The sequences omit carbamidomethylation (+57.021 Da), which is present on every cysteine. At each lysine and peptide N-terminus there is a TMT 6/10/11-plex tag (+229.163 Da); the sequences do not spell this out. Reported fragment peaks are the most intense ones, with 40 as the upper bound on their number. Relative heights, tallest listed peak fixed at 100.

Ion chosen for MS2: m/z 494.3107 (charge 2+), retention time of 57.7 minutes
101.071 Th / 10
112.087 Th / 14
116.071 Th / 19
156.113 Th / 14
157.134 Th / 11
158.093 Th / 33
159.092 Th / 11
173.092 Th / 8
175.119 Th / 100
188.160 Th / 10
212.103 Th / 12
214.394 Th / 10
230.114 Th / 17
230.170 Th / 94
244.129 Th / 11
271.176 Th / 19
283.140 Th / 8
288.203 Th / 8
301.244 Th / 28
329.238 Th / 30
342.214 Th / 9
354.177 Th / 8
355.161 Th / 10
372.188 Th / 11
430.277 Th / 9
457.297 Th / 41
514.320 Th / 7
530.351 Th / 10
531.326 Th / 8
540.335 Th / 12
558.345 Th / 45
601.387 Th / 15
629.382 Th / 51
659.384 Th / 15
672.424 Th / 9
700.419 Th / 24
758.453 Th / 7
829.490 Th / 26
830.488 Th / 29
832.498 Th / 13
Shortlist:
1. VQTAALR (prob. 99%)
Modifications: only the fixed ones; Formula: C40[13C]4H79N12[15N]O12; Matched intensity: 78%; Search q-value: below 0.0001; Protein: Karyopherin alpha 3 (Kap-alpha3, O76522)
Peak annotations:
101.071 → imm Q
112.087 → imm R-NH3
158.093 → y1-NH3+
173.092 → int TA
175.119 → y1+
212.103 → int QT-H2O
230.114 → int QT
230.170 → cleaved tag
244.129 → int TAA
271.176 → y2-NH3+
288.203 → y2+
301.244 → a1+
329.238 → b1+
342.214 → y3-NH3+
372.188 → int QTAA
430.277 → y4+
457.297 → b2+
530.351 → a3+
531.326 → y5+
540.335 → b3-H2O+
558.345 → b3+
601.387 → a4+
629.382 → b4+
659.384 → y6+
672.424 → a5+
700.419 → b5+

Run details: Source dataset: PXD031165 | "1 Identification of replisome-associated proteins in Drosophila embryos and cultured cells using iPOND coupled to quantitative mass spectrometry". Taxonomy: Drosophila melanogaster. Conditions of this sample: material: whole embryos; time: 3-5 h after egg laying (post-MZT); extract: iPOND streptavidin pull-down of EdU-labelled nascent chromatin; multiplexed conditions: EdU pulse and thymidine chase replicates. Peptides were generated by digestion with trypsin. The spectra were recorded with HCD fragmentation.